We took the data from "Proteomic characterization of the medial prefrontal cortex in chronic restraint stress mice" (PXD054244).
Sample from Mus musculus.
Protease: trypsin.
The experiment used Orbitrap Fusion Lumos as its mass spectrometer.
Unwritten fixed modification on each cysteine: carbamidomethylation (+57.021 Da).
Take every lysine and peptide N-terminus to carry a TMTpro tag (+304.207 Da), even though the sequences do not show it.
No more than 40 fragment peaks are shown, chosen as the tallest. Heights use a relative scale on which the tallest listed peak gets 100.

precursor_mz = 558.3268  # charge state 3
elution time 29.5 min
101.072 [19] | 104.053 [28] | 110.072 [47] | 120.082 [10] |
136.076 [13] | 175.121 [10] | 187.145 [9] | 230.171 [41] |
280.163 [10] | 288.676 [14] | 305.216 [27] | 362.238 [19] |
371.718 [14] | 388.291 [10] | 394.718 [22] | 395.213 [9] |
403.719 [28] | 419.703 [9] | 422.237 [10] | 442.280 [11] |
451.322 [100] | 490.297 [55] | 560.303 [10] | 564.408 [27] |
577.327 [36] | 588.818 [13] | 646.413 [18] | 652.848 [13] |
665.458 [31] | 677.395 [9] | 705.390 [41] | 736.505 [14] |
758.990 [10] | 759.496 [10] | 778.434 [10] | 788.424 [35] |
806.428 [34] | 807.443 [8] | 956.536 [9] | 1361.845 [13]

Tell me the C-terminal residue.
Residue: lysine (K).

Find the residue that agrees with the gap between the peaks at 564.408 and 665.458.
The match is threonine (T): gap 101.050, residue mass 101.048.

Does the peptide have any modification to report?
The answer is no.

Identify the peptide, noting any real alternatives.
GQSQTMATLK
Posterior probability: 99%

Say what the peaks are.
451.322: y1, 490.297: b2, 705.390: b4, 577.327: b3, 788.424: b5-H2O, 665.458: y3, 104.053: Imm-M, 305.216: cleaved tag, 564.408: y2, 362.238: b1, 101.072: Imm-Q, 560.303: b3-NH3, 677.395: a4

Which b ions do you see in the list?
b1, b2, b3 and b4.